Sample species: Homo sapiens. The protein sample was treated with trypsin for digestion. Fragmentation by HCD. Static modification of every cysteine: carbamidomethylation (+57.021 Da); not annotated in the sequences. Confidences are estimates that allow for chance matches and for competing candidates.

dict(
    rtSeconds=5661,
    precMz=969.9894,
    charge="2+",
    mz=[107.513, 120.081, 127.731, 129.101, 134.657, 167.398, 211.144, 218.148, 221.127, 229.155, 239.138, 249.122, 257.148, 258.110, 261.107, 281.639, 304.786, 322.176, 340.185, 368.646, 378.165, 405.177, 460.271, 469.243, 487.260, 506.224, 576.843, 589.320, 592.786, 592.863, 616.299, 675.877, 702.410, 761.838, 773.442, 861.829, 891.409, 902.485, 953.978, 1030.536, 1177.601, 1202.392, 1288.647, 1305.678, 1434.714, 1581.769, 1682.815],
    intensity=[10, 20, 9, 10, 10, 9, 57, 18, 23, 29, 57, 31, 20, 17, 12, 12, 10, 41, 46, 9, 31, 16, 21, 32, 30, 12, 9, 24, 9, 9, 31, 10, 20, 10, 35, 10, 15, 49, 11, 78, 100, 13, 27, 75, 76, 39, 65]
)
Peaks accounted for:
218.15  y2
460.27  y4
589.32  y5
702.41  y6
773.44  y7
902.49  y8
1030.54  y9
1177.60  y10
1305.68  y11
1434.71  y12
1581.77  y13
1682.82  y14
257.15  b2
129.10  y1-18
1288.65  y11-17
239.14  b2-18
340.19  b3-18
487.26  b4-18
616.30  b5-18
891.41  b7-18
229.16  a2
221.13  int TF-28
249.12  int TF
378.17  int TFE
405.18  int FEQ
506.22  int TFEQ
120.08  immonium F
Candidate: (ac)-TITFEQFQEALEELAK
Confidence: very high, 99%
Elemental formula: C88H135N19O30
Calculated monoisotopic mass: 1937.9622 Da
Protein match: Tubulin polymerization-promoting protein (TPPP, O94811)
Location: 110-125
Taxon: Homo sapiens
Neutral mass: 1937.964 Da
Stretches of unproven order: T1-I2, E13-L14, A15-K16